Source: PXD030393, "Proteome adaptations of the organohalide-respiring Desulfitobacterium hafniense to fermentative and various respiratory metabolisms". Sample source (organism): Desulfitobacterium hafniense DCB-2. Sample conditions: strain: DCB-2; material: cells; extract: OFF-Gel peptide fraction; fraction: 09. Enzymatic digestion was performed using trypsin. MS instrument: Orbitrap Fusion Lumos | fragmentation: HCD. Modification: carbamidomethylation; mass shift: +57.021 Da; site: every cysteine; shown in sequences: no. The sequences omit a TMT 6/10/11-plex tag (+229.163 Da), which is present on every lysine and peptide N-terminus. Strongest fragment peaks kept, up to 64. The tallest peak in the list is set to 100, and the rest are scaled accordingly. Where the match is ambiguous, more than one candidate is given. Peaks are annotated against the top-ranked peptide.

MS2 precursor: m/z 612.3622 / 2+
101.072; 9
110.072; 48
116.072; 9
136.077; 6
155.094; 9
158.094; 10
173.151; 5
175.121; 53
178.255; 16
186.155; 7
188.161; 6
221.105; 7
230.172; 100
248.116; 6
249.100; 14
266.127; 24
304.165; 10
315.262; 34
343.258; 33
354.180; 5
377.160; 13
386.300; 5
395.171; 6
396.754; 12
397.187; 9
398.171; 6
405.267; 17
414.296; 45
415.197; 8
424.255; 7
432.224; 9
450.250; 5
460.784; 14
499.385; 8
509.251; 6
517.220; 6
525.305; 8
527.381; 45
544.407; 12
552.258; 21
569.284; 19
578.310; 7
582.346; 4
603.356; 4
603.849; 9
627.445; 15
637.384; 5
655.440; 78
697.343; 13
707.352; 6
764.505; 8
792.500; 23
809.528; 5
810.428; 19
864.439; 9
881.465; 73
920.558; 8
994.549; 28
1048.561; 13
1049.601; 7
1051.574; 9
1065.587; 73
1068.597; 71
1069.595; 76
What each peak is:
m/z 175.121: y1 +R
m/z 304.165: y2 +E
m/z 432.224: y3 +Q
m/z 569.284: y4 +H
m/z 697.343: y5 +Q
m/z 810.428: y6 +L
m/z 881.465: y7 +A
m/z 343.258: b1 +I
m/z 414.296: b2 +A
m/z 527.381: b3 +L
m/z 655.440: b4 +Q
m/z 792.500: b5 +H
m/z 396.754: b5++
m/z 920.558: b6 +Q
m/z 460.784: b6++
m/z 1049.601: b7 +E
m/z 525.305: b7++
m/z 158.094: y1-NH3
m/z 415.197: y3-NH3
m/z 552.258: y4-NH3
m/z 864.439: y7-NH3
m/z 315.262: a1
m/z 386.300: a2
m/z 499.385: a3
m/z 627.445: a4
m/z 764.505: a5
m/z 603.356: prec-H2O++
m/z 603.849: prec-NH3++
m/z 266.127: int QH
m/z 377.160: int HQE-H2O
m/z 395.171: int HQE
m/z 450.250: int ALQH
m/z 101.072: Imm-Q
m/z 110.072: Imm-H
m/z 230.172: tag ion
Likeliest peptide: IALQHQER
How sure: 0.99
Monoisotopic mass: 1222.6985 Da | Mass error: +9.3 ppm | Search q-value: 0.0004 | Protein: Metal dependent phosphohydrolase (Dhaf_3336, B8G2K4) | Observed mass: 1222.710 Da | Termini: one end was not made by the enzyme | Stretches of unproven order: none